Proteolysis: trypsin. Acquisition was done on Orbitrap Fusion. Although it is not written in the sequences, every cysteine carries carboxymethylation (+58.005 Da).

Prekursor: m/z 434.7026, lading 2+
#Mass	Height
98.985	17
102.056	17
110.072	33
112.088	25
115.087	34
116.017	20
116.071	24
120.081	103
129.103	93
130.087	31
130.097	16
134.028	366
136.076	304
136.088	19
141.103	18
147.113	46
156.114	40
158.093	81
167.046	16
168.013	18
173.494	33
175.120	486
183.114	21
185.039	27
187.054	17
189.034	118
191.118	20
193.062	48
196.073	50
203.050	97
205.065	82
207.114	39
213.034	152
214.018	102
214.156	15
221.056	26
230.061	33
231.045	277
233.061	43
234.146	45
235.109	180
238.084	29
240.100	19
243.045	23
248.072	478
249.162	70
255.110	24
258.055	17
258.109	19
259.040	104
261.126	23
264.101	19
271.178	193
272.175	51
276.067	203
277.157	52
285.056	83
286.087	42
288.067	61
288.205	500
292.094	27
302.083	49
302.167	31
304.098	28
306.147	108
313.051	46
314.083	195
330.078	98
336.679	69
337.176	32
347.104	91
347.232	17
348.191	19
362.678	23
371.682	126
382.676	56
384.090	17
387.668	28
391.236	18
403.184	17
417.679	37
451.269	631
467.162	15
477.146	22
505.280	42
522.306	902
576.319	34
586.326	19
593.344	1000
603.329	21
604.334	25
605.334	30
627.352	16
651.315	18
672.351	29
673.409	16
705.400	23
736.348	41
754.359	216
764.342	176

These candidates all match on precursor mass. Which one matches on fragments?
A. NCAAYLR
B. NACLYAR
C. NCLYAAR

NCAAYLR, labeled A.

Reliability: confident
Annotation: [(593.34, "y5"), (522.31, "y4"), (451.27, "y3"), (288.21, "y2"), (175.12, "y1"), (248.07, "a2"), (136.08, "Imm-Y"), (754.36, "y6"), (276.07, "b2"), (271.18, "y2-NH3"), (235.11, "int. AY"), (306.15, "int. AAY"), (259.04, "b2-NH3"), (330.08, "b3-NH3"), (347.10, "b3"), (205.07, "int. CA-CO"), (158.09, "y1-NH3"), (249.16, "int. YL-CO"), (277.16, "int. YL"), (233.06, "int. CA"), (505.28, "y4-NH3"), (207.11, "int. AY-CO"), (576.32, "y5-NH3"), (304.10, "int. CAA"), (112.09, "Imm-R-NH3"), (348.19, "int. AYL"), (258.06, "b2-H2O"), (467.16, "int. CAAY")]